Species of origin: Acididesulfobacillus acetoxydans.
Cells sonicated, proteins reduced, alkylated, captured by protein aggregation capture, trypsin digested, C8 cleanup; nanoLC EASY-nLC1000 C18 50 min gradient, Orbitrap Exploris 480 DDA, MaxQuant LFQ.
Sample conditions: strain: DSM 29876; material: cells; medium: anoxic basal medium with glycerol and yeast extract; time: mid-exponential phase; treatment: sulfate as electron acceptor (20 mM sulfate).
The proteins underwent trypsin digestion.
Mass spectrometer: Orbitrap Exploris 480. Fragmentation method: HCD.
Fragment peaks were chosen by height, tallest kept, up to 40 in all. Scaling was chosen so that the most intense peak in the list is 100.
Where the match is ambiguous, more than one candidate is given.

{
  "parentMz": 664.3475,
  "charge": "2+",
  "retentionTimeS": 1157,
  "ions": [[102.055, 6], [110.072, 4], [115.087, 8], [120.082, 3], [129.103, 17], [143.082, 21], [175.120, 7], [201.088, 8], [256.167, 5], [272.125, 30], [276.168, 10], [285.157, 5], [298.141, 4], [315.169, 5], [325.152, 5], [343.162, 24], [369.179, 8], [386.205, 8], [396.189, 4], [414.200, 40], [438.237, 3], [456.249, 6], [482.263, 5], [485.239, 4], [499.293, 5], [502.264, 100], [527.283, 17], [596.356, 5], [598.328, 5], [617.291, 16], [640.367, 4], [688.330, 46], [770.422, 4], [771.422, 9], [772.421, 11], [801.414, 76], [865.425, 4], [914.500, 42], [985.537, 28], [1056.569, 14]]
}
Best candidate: AAEAAILADPETR (confident)
Elemental formula: C56H94N16O21; Theoretical neutral mass: 1326.6779 Da; Precursor mass error: +1.9 ppm; Intensity explained: 85%; Cleavages seen: 10 of 12; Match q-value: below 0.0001; Protein's organism: Acididesulfobacillus acetoxydans; Measured neutral mass: 1326.680 Da; Residues whose order the peaks leave open: P10-E11
Explained peaks:
ion	m/z
immonium E	102.055
a2	115.087
b2	143.082
y1	175.120
internal AE	201.088
internal AAI	256.167
b3	272.125
y2	276.168
a4	315.169
b4-H2O	325.152
b4	343.162
a5	386.205
b5-H2O	396.189
b5	414.200
y4-NH3	485.239
a6	499.293
y4	502.264
b6	527.283
y5	617.291
b7	640.367
y6	688.330
y7	801.414
y8	914.500
y9	985.537
y10	1056.569